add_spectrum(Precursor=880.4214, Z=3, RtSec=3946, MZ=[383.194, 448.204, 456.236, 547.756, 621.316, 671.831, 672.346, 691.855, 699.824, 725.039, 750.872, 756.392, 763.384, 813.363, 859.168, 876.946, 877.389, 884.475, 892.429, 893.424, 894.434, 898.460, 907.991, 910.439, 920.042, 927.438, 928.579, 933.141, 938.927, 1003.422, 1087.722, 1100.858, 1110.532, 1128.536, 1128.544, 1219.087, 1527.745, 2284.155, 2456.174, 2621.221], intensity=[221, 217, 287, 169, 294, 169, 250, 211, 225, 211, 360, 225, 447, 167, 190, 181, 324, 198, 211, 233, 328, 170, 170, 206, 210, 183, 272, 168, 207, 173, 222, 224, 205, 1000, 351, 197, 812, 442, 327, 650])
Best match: AYHEQLSVAEITN(deam)AAFEPASMMVK picked at isotope +1, probability 65%
Measured neutral mass: 2638.242 Da (M+1 peak)
Fragment matches:
763.384,y7
892.429,y8
1110.532,y10
1128.536,b10
621.316,b11 2+
671.831,b12 2+
910.439,b8-H2O

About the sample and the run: The sample derives from Chlamydomonas reinhardtii. Sample details: material: purified mitochondria; extract: immunoprecipitation eluate. The peptides result from digestion with trypsin. The instrument in this experiment was Q Exactive.